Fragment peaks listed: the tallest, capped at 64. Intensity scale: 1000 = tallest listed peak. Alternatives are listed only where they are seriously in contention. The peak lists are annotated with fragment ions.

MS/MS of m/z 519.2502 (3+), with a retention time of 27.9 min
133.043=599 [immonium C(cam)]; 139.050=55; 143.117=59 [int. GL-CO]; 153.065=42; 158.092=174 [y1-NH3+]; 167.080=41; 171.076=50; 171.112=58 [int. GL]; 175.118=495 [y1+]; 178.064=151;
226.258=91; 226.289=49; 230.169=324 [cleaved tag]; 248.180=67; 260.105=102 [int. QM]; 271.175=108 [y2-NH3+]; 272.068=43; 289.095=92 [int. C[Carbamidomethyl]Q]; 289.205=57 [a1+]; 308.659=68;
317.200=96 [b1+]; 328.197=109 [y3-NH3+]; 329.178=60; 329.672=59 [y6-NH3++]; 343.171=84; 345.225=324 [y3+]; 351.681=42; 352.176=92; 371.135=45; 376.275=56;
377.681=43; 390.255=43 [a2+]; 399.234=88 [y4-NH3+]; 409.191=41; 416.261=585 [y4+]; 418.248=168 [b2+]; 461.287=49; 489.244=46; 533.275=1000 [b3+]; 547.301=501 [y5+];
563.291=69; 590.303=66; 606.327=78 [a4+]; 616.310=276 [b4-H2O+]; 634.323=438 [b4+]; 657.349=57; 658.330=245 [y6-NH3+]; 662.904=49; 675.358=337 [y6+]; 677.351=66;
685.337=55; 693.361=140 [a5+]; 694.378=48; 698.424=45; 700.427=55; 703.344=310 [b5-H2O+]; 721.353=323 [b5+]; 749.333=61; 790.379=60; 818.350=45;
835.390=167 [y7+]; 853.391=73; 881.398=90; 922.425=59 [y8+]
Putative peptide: [TMT6plex]-STDTSC[Carbamidomethyl]QMAGLR, probability 99%
Backbone bonds with an ion: 10 of 11
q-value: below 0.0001
Taxon: Homo sapiens
Precursor neutral mass: 1554.729 Da

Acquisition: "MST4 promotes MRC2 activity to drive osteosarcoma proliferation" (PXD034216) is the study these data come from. Species of origin: Homo sapiens. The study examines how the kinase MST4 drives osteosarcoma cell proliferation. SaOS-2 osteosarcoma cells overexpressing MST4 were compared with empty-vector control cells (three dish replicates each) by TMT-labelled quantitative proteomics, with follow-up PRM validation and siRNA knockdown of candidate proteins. Recorded for this sample: strain: SaOS-2; material: osteosarcoma cells; tmt mix: MST4 overexpression and empty vector control, three replicates each. The peptides come from proteins digested with trypsin. The instrument in this experiment was Orbitrap Fusion; ions were fragmented by HCD.